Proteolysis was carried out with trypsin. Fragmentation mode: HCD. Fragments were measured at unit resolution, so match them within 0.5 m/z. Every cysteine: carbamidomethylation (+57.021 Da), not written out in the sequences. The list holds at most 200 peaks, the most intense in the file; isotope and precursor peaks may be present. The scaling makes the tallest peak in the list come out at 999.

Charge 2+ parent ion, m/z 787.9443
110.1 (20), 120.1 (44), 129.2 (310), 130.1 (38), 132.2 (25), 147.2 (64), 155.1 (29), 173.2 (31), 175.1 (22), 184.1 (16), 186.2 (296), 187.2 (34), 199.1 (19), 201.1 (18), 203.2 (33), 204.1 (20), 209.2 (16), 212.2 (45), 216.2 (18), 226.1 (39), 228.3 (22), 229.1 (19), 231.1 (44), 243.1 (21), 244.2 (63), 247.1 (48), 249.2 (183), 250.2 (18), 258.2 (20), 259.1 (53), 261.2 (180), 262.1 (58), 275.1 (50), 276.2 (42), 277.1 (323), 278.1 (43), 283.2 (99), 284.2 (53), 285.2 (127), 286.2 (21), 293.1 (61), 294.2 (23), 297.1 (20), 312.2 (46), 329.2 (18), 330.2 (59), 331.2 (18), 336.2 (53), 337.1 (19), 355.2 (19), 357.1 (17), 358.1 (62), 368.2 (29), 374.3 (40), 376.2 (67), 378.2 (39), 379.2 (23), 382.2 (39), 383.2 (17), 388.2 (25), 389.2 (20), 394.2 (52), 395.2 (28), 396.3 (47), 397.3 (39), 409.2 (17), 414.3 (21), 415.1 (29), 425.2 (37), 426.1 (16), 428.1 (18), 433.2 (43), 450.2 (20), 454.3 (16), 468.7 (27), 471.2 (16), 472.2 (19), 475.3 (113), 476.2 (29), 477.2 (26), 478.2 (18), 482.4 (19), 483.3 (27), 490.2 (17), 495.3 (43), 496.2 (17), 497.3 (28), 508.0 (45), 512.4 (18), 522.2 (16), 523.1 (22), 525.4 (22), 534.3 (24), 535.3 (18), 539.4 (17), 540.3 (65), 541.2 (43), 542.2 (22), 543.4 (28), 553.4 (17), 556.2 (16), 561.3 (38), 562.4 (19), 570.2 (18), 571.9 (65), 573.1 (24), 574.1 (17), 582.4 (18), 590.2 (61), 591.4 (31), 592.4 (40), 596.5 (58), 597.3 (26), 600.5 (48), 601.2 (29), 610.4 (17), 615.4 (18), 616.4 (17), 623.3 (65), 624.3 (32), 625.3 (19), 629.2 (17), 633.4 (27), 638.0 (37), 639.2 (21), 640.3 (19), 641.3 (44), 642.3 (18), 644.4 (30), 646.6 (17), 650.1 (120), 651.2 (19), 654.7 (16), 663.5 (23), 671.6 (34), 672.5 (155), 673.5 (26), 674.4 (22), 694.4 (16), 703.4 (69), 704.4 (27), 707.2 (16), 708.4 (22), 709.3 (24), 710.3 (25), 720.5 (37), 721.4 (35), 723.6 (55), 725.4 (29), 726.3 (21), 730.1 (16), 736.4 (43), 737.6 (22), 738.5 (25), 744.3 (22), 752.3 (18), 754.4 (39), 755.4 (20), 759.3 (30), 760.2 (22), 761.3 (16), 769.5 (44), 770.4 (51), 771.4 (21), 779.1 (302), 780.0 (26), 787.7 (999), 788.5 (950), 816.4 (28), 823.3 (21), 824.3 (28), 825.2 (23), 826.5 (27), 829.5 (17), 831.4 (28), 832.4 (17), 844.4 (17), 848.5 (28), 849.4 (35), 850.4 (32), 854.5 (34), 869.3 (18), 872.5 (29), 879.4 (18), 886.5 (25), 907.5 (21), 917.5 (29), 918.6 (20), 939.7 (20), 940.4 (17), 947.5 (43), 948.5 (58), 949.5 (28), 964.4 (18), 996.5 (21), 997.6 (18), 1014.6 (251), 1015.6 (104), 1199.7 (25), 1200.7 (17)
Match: EFVGKPTILDTINK (confidence 99%)
Modifications: none | Calculated mass: 1573.8716 Da | Residues whose order the peaks leave open: none
Assigned peaks:
ion	m/z
b2	277.1
y1-18	129.2
p-18(2+)	779.1
y9	1014.6
a2	249.2
y2	261.2
y12(2+)	650.1
y4	475.3
y9 isotope	1015.6
y6	703.4
b3	376.2
y10(2+)	571.9
y1	147.2
b3-18	358.1
y5	590.2
y13(2+)	723.6
b2-18	259.1
y11(2+)	600.5
imm. F	120.1
b6-17	641.3
b4	433.2
y3	374.3
b5	561.3
b8-18	854.5
y5 isotope	591.4
b7	759.3
b8	872.5
y8	917.5
b4-18	415.1
y4 isotope	476.2
y7	816.4
y6 isotope	704.4
y11	1199.7
y9-18	996.5
y2-18	243.1
y8 isotope	918.6
b6-17 isotope	642.3
y11 isotope	1200.7